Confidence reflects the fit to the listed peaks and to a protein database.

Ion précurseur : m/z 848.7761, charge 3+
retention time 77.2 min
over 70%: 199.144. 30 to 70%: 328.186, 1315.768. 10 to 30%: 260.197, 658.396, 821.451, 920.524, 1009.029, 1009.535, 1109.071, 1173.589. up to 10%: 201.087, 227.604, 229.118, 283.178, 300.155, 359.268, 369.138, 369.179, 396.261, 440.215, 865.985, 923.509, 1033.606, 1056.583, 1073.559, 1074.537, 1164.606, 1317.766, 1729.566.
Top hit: VVEAEGDNWTQPGKLVGNGAYVLK, strong, 90%
Mods: none; Intensity explained: 87%; Cleavages seen: 11 of 23
Marked peaks:
260.197  y2+
359.268  y3+
821.451  y8+
920.524  y9+
1033.606  y10+
1315.768  y13+
658.396  y13++
865.985  y16++
1009.029  y19++
1073.559  y20++
1109.071  y21++
1173.589  y22++
199.144  b2+
328.186  b3+
1164.606  y22-H2O++
201.087  EA internal
229.118  VE internal
283.178  PGK internal
300.155  VEA internal
396.261  PGKL internal
1009.535  y19++ 13C

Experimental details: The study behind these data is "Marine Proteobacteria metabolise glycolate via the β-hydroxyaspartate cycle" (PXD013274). The sample was sourced from Paracoccus denitrificans PD1222. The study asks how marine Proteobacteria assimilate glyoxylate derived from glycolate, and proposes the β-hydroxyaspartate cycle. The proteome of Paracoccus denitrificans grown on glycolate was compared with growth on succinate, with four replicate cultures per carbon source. The sample: strain: PD1222; material: cells; time: mid-exponential phase; extract: SDS lysate, tryptic peptides (SP3). Cleaved with trypsin. Acquired on Q Exactive.